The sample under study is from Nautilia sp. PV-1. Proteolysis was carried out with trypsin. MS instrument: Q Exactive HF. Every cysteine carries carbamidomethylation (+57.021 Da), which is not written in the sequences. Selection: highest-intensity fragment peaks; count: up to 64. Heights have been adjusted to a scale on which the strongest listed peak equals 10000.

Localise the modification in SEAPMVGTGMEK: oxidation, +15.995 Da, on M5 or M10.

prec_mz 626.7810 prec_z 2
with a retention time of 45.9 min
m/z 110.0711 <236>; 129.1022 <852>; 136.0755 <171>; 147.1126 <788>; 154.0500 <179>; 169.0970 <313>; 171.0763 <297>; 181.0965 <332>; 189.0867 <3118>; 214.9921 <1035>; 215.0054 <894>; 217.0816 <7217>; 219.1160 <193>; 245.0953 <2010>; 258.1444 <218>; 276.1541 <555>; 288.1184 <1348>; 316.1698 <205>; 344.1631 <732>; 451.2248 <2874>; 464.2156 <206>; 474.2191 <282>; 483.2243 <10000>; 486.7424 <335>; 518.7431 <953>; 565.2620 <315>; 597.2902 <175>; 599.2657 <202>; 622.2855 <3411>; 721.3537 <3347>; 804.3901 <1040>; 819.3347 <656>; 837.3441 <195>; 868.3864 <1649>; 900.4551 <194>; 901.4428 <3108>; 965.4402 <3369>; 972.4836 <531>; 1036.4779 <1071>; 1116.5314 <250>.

Fits M5, not M10: y5 at 565.2620, y6 at 622.2855 and y7 at 721.3537. The site is M5: SEAPM(ox)VGTGMEK.

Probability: 0.99
Ions assigned:
y1	147.1126
y2	276.1541
y4	464.2156
y5	565.2620
y6	622.2855
y7	721.3537
y8	868.3864
y9	965.4402
y9++	483.2243
y10	1036.4779
y10++	518.7431
b2	217.0816
b3	288.1184
y1-H2O	129.1022
y2-H2O	258.1444
y8-CH4SO	804.3901
y9-CH4SO	901.4428
y9-CH4SO++	451.2248
y9-H2O++	474.2191
y10-CH4SO	972.4836
y10-CH4SO++	486.7424
a2	189.0867
internal AP	169.0970
internal PM(ox)	245.0953
internal PM(ox)V	344.1631